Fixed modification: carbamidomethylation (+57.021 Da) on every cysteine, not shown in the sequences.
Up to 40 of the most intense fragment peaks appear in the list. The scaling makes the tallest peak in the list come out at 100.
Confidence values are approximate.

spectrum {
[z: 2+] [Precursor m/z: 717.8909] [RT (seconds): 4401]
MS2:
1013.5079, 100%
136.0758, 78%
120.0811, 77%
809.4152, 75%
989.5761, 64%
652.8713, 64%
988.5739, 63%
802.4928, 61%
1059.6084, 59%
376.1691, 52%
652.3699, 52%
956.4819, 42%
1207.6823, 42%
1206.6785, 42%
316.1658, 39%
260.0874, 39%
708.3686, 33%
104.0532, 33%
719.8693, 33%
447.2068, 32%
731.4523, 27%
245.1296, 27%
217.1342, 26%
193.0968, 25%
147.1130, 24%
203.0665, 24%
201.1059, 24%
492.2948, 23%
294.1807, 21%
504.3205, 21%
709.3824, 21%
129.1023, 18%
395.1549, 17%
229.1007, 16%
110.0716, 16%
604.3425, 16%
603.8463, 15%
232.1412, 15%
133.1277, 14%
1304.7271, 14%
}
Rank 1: MPFAWAARPIFK - 0.99
Mods: none
Formula: C71H103N17O13S
Monoisotopic mass: 1433.7642 Da
Precursor mass error: +2.1 ppm
Backbone bonds with an ion: 9 of 11
Protein: Dedicator of cytokinesis protein 11 (DOCK11, Q5JSL3)
Location: 525-536
Species: Homo sapiens
Observed mass: 1433.767 Da
Order not fixed by the main ion series: A7-R8, P9-I10
Peak annotations: 104.05: immonium M, 120.08: immonium F, 129.10: y1-H2O, 147.11: y1, 201.11: a2, 217.13: int(PF-CO), 229.10: b2, 245.13: int(PF), 294.18: y2, 316.17: int(PFA), 376.17: b3, 447.21: b4, 504.32: y4, 603.85: y10++, 604.34: y10++ iso1, 652.37: y11++, 652.87: y11++ iso1, 709.38: prec-NH3++, 731.45: y6, 802.49: y7, 988.57: y8, 989.58: y8 iso1, 1059.61: y9, 1206.68: y10, 1207.68: y10 iso1
Further peaks fit a co-eluting peptide: SDGYGFTTDLFGR, charge 2, m/z 718.33; its peaks: 203.07: b2, 232.14: y2, 260.09: b3, 492.29: y4, 708.37: y6, 809.42: y7, 956.48: y8, 1013.51: y9

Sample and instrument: Sample origin: Homo sapiens. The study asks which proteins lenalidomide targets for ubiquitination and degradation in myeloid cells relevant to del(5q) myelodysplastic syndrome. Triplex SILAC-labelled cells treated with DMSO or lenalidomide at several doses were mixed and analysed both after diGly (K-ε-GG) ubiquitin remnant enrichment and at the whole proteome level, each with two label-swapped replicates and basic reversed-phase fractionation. Recorded for this sample: extract: whole proteome; method: triplex SILAC (light/medium/heavy), basic reversed-phase fractionation, Q Exactive; silac mix: light DMSO, medium lenalidomide 1 uM, heavy lenalidomide 10 uM; fraction: 10. The protease here was trypsin. The experiment used HCD for fragmentation.